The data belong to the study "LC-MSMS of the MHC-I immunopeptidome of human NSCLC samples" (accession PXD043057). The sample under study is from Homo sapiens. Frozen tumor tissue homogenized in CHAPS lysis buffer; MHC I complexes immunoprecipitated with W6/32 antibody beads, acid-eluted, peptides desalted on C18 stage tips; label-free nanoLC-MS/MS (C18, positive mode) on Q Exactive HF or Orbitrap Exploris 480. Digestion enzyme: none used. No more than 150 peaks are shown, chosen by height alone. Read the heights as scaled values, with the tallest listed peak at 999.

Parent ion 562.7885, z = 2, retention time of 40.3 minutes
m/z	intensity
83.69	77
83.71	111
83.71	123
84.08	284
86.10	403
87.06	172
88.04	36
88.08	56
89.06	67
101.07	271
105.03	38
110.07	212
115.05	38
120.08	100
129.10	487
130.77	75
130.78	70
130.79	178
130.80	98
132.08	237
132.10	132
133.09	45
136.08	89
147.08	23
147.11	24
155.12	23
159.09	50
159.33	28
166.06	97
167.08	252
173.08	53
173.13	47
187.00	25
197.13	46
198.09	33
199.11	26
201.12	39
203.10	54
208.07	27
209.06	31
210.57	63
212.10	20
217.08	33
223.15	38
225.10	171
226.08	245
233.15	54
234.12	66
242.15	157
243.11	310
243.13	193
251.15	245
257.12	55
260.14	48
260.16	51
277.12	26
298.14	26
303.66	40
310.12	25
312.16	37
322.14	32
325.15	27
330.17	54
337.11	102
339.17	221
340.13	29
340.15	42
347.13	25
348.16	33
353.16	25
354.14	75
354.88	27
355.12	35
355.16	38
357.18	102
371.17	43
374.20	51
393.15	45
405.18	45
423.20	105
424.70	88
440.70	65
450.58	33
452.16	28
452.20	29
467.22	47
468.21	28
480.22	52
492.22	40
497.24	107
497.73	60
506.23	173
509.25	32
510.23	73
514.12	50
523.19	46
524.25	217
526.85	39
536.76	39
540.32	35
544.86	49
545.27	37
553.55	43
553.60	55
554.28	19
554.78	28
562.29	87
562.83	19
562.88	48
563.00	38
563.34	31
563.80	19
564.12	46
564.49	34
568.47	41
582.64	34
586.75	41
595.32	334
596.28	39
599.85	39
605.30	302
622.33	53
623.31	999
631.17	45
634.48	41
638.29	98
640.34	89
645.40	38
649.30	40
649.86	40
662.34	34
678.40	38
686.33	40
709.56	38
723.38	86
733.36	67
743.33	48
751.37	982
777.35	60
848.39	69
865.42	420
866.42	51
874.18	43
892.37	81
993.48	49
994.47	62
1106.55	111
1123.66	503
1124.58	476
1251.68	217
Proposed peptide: IHGDTVQNQL
Chance of being right: 0.99
Modifications: none | Monoisotopic mass: 1123.5622 Da | Mass error: +0.2 ppm | Matched intensity: 42% | Cleavages seen: 7 of 9 | Protein: VPS35 endosomal protein-sorting factor-like (VPS35L, Q7Z3J2) | Protein positions: 368-377 | Taxon: Homo sapiens | Precursor neutral mass: 1123.562 Da
Fragment assignments:
132.10,y1
260.16,y2
374.20,y3
251.15,b2
423.20,b4
524.25,b5
623.31,b6
312.16,b6²⁺
751.37,b7
865.42,b8
993.48,b9
497.24,b9²⁺
242.15,y2-H2O
243.13,y2-NH3
357.18,y3-NH3
497.73,y9-NH3²⁺
506.23,b5-H2O
605.30,b6-H2O
733.36,b7-H2O
848.39,b8-NH3
424.70,b8-NH3²⁺
223.15,a2
595.32,a6
723.38,a7
554.28,parent-NH3²⁺
310.12,HGD internal
371.17,QNQ internal
86.10,imm. L/I
87.06,imm. N
88.04,imm. D
101.07,imm. Q
110.07,imm. H
866.42,b8 13C